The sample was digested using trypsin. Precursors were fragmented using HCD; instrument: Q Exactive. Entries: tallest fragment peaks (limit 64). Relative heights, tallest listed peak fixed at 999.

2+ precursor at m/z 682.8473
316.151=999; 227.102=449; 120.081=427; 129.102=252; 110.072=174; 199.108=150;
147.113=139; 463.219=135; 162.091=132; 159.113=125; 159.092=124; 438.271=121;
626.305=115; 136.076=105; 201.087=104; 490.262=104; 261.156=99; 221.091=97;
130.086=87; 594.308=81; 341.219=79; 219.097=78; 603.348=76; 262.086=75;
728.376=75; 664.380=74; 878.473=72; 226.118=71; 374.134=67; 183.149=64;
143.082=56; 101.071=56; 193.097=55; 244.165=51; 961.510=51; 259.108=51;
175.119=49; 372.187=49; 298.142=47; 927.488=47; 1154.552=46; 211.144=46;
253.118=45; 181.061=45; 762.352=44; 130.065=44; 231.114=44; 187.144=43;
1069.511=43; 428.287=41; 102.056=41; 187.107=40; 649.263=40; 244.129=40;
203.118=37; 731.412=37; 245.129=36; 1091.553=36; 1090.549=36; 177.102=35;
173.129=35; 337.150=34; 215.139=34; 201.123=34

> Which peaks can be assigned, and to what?
120.081 Imm-F, 129.102 y1-H2O+, 147.113 y1+, 626.305 y10++, 490.262 y4+, 261.156 y2+, 130.086 y1-NH3+, 594.308 y10-CH4SO++, 603.348 y5+, 878.473 y7+, 183.149 a2+, 101.071 Imm-Q, 961.510 y8-CH4SO+, 372.187 y3-NH3+, 1154.552 y9+, 211.144 b2+, 762.352 b6+, 102.056 Imm-E, 649.263 internal-PEM[+15.9949]FQ, 244.129 y2-NH3+, 731.412 y6+, 1091.553 y9-CH4SO+ isotope, 1090.549 y9-CH4SO+

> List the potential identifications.
LPEM[+15.9949]FQLTQNK [very high]